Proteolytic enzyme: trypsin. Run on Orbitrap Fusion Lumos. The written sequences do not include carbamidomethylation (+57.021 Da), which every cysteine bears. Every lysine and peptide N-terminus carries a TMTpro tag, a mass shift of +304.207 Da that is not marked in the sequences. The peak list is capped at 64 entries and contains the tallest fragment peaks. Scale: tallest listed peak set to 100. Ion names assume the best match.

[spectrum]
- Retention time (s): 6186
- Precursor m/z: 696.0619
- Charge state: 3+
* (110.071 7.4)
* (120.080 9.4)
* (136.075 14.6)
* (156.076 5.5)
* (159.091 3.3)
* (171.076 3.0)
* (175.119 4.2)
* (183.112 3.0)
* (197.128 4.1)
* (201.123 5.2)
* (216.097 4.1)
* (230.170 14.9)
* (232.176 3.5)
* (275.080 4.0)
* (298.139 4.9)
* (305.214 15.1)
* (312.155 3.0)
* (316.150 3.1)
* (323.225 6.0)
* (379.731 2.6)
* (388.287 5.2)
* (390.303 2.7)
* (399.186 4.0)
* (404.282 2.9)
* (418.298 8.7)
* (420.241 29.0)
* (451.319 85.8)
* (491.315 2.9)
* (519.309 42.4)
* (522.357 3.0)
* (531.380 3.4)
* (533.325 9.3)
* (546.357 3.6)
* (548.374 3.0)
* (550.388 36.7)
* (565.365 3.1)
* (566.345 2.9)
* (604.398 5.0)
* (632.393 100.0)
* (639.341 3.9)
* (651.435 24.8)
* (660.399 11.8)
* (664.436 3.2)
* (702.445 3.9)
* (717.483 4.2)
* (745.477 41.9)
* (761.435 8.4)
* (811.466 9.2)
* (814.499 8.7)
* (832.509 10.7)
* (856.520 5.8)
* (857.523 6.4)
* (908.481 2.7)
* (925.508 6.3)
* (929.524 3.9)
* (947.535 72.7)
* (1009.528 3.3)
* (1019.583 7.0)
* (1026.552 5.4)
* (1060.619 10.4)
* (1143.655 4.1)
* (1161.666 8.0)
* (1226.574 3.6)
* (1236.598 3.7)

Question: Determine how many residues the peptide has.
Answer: It contains 13 residues.

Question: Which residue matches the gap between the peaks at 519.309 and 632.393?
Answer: The difference is 113.084, which corresponds to leucine or isoleucine (L/I), residue mass 113.084.

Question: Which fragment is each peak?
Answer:
- y1 +K, 451.319
- y2 +V, 550.388
- y3 +T, 651.435
- y4 +C, 811.466
- y5 +N, 925.508
- y6 +T, 1026.552
- b1 +D, 420.241
- b2 +V, 519.309
- b3 +L, 632.393
- b4 +L, 745.477
- b5 +S, 832.509
- b6 +D, 947.535
- b7 +L, 1060.619
- b8 +T, 1161.666
- y5-NH3, 908.481
- y6-NH3, 1009.528
- b5-H2O, 814.499
- b6-H2O, 929.524
- b8-H2O, 1143.655
- a2, 491.315
- a3, 604.398
- a4, 717.483
- internal LS-H2O, 183.112
- internal LS, 201.123
- internal TN, 216.097
- internal NC, 275.080
- internal LSD-H2O, 298.139
- internal LSD, 316.150
- whole tag, 305.214

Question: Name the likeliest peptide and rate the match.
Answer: DVLLSDLTNCTVK
Reliability: 0.99

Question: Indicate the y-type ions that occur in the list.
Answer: y1, y2, y3, y4, y5 and y6.

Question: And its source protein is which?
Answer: Tubulin-specific chaperone C (Tbcc, Q8VCN9), residues 200 to 212.

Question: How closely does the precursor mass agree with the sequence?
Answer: The m/z calculates to 696.0618, so the error is +0.1 ppm.